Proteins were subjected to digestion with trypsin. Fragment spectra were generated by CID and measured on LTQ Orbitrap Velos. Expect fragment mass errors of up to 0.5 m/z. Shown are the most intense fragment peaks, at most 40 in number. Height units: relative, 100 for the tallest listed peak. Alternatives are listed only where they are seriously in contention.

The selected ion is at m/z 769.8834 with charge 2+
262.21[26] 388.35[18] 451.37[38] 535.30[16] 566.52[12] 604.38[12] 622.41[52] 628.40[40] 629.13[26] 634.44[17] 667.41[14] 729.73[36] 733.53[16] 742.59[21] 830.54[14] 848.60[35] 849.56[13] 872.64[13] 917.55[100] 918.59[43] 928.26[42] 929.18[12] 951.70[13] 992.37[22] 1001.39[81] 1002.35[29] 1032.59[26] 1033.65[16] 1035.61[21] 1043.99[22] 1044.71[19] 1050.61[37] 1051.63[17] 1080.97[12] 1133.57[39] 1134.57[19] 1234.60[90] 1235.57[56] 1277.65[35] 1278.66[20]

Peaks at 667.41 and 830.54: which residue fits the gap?
The difference is 163.13, which corresponds to tyrosine (Y), residue mass 163.06.

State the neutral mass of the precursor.
(m/z − 1.00728) × 2 = 1537.752 Da.

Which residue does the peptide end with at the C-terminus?
Arginine (R).

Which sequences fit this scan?
1) (itraq8)-TTDSYYLESR - 99%

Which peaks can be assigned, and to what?
262.21	y2
604.38	b3-H2O
622.41	b3
667.41	y5
830.54	y6
872.64	b5
917.55	y7
918.59	y7 isotope
1032.59	y8
1033.65	y8 isotope
1035.61	b6
1133.57	y9
1134.57	y9 isotope
1277.65	b8
1278.66	b8 isotope